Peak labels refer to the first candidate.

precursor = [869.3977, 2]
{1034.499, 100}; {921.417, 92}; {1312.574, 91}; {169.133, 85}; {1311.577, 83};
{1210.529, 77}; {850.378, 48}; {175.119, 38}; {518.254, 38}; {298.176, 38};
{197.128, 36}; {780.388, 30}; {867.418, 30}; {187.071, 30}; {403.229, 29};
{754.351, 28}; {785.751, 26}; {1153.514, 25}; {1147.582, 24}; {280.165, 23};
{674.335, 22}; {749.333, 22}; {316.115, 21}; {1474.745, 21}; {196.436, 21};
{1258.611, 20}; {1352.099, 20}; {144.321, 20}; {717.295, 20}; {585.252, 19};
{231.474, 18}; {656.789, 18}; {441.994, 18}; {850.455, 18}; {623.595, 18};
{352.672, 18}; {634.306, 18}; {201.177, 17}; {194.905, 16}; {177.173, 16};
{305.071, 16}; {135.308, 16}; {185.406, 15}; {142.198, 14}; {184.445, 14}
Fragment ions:
175.119: y_1
280.165: int TPV-H2O
298.176: int TPV
403.229: y_3
518.254: y_4
754.351: y_14^2+
780.388: y_6
867.418: y_7
1153.514: y_10
1210.529: y_11
1311.577: y_12
1312.574: y_12 isotope
Rank 1: ETPVTGGNDSYVDLDR, probability 0.99
Modifications: none
Precursor error: -2.6 ppm
Share of listed intensity explained: 37%
Precursor neutral mass: 1736.781 Da

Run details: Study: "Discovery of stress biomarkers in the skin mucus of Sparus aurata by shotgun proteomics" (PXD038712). The specimen is from Sparus aurata. Experimental condition: material: skin mucus; treatment: hypoxia. The digestion used trypsin. Instrument | Q Exactive.